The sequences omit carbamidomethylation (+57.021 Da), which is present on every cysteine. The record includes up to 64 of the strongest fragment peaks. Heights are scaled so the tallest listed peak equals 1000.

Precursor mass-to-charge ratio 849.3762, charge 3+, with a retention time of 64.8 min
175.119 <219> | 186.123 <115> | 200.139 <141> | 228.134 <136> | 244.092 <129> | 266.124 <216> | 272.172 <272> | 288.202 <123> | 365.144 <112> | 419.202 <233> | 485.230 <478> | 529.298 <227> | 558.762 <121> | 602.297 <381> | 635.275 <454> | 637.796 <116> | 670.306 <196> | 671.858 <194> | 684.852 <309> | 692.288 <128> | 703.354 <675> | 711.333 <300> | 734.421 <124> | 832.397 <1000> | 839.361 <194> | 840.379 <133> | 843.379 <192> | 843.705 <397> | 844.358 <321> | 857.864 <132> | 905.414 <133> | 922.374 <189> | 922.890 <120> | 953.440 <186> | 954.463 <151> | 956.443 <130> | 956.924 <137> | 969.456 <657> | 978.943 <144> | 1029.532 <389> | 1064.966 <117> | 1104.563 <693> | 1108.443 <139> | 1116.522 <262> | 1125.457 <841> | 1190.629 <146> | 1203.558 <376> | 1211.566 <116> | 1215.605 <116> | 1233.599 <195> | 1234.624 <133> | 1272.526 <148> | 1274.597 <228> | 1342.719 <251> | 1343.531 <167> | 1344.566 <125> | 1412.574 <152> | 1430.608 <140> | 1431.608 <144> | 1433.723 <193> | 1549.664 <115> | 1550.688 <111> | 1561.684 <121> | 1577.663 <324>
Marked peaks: y1 175.119; y2 272.172; b3 419.202; y8²⁺ 485.230; y9²⁺ 558.762; y5 602.297; b5 635.275; y11²⁺ 637.796; b6 692.288; y6 703.354; y12²⁺ 711.333; y7 832.397; b7 839.361; precursor-H2O³⁺ 843.379; precursor-NH3³⁺ 843.705; b15²⁺ 857.864; b16²⁺ 922.374; y8 969.456; b10-NH3 1108.443; y9 1116.522; b10 1125.457; y10 1203.558; b11 1272.526; y11 1274.597; b13-H2O 1412.574; b13 1430.608; b13 M+1 1431.608; a14 1549.664; b14 1577.663
Peptide call: RFDTDGFNGDFASFHETGCIPR
ID confidence: very high
Modified residues: only the fixed ones
Molecular formula: C111H156N32O36S
Monoisotopic mass: 2545.1081 Da
Mass error: -0.5 ppm
Bonds covered: 14 of 21
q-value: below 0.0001
Source protein: Uncharacterized protein (100120779, A0A7M7G992)
Species: Nasonia vitripennis
Neutral mass: 2545.107 Da

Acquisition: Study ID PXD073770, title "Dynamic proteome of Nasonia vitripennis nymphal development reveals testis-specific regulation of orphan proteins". In terms of species, the sample is from Nasonia vitripennis. Proteins were proteolysed with trypsin. Instrument used: Q Exactive HF.